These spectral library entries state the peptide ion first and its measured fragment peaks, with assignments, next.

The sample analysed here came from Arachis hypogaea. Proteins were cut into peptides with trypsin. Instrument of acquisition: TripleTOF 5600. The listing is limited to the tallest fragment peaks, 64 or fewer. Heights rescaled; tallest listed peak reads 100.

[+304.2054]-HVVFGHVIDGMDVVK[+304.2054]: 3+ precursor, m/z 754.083
110.0716 21 imm H
136.0762 11
141.0955 13
143.1027 10
145.1020 22
159.1033 10
163.0971 15
167.0912 12
188.1089 12
198.0810 12
199.1056 23
201.1818 22
203.1875 14
205.1936 14
212.1038 10
219.1909 12
219.2005 18
221.1922 12
259.0929 25
269.1173 12
305.2070 25
323.2295 11
404.2816 10
414.2744 11 a_1
434.2468 15
442.2498 12
442.2762 11 b_1
451.2990 19
451.3216 42 y_1
477.7721 9
512.3107 9
541.3331 15 b_2
550.3850 22 y_2
581.3274 17
597.3600 10 b_8++
609.3965 9
640.4041 15 b_3
654.8747 12 b_9++
664.4309 14
678.4122 11
683.3715 10 b_10++
717.4645 11
719.3711 9
724.4061 9
748.4143 10 p-NH3+++
764.4811 16 y_4
787.4693 10 b_4
806.4030 19 b_12++
844.5016 23 b_5
951.4895 14
953.5515 23
953.5766 25
964.5187 14
981.5334 27
981.5652 34 b_6
1052.6455 9
1067.5994 13
1080.6138 16 b_7
1180.6367 9
1180.6711 12 y_8
1309.7201 10
1506.8278 100
1612.8308 15
1709.8621 11
Posterior probability: 99%

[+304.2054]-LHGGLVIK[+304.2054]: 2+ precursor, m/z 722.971
110.0720 4 imm H
138.0375 3
141.0952 3
143.1074 5
145.0990 3
145.1080 4
147.1127 3
163.0981 3
163.1110 3
201.1829 11
203.1880 4
205.1894 4
219.1944 11
221.1942 3
223.2021 3
304.2251 2
305.1990 3
305.2169 5
390.3001 3 a_1
404.2813 4
418.2904 11 b_1
418.3086 6
451.3138 16 y_1
464.2607 3
527.3558 2 a_2
555.3502 6 b_2
564.3871 4
564.4101 3 y_2
612.3770 3 b_3
663.4622 2 y_3
669.4116 3 b_4
776.5438 2 y_4
782.4459 2
782.4920 7 b_5
809.4792 2
833.5859 4 y_5
853.5590 2
881.5431 5 b_6
881.5688 3
890.5587 3
890.5865 3 y_6
890.6159 5
922.5460 3
994.6414 5 b_7
994.6745 3
1012.6516 3
1027.6228 8
1027.6589 5 y_7
1027.6864 4
1077.5328 3
1139.6223 2
1140.6992 7
1140.7316 13
1140.7692 8
1222.7278 2
1224.7368 3
1226.7542 7
1278.8203 2
1279.8225 3
1298.8411 2
1426.9159 2
1443.8132 12
1444.9353 100 p
1445.9740 16
Posterior probability: 99%

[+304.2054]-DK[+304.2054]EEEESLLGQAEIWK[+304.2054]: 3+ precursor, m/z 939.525
141.0934 20
143.1005 24
145.0964 15
145.1044 18
161.1091 13
175.1164 18
201.1839 100
203.1839 16
219.1932 26
221.1931 17
255.0837 17
304.1643 11
305.2064 18
402.1928 11
419.2201 13
420.2261 22
420.2413 33 b_1
433.2746 18
434.2497 18
451.3086 53
451.3325 18
491.2874 18 b_3++
498.2325 14
498.3335 13
573.2495 16
597.2564 14
611.4185 24
620.3478 11 b_5++
637.3925 57 y_2
638.3729 15
657.4028 14
714.3798 13
719.3496 21
719.3824 21 b_7-H2O++
719.8669 15 b_7-NH3++
727.8619 12
748.3688 14
750.4861 21 y_3
784.8952 19
784.9293 21 b_8++
785.4170 18
806.3909 11
841.4448 15 b_9++
869.9698 13 b_10++
878.4614 11
879.5334 15 y_4
933.9742 13
950.5634 11 y_5
951.5499 14
969.5263 14 b_12++
1110.6204 16 b_4
1135.6819 17
1136.6566 12
1239.6417 21
1244.6825 17
1247.6782 15
1344.6808 13
1368.6957 49 b_6
1427.7065 13
1455.7213 75 b_7
1540.8293 24
1550.7959 40 b_8-H2O
1681.9240 20 b_9
2817.5100 39
Posterior probability: 99%